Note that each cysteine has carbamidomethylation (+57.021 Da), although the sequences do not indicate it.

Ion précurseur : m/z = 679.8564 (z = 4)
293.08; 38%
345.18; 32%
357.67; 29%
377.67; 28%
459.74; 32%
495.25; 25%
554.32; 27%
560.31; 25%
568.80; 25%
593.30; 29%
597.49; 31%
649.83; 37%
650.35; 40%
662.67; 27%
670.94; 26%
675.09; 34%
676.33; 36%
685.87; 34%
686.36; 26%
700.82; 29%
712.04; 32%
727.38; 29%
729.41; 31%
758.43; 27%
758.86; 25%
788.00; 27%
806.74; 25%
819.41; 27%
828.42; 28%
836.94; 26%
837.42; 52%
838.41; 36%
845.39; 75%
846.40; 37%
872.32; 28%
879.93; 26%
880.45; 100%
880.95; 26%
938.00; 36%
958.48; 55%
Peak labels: 880.45: y16^2 | 845.39: b7 | 958.48: b8 | 846.40: b7 iso1 | 649.83: y11^2 | 685.87: y12^2 | 593.30: y10^2 | 357.67: b6^2 | 700.82: b13-H2O^2 | 828.42: b7-NH3 | 554.32: b5 | 836.94: y15^2 | 686.36: a6 | 495.25: y4-NH3
Peptide: VQRAVCMISNSTAIAEVFARIDHK
Estimated confidence: 0.90
Mods: only the fixed ones
Chemical formula: C116H194N36O35S2
Calculated mass: 2715.3949 Da
Intensity explained: 41%
Backbone bonds with an ion: 8 of 23
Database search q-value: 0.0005
Observed mass: 2715.396 Da

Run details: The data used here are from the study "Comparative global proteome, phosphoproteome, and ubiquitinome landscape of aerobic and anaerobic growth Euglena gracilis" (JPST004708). Organism of origin: Euglena gracilis. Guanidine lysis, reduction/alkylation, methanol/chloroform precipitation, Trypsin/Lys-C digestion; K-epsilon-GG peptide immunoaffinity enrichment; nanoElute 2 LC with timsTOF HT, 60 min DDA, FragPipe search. Cleaved with trypsin. Fragment masses are of low resolution, good to about 0.5 m/z.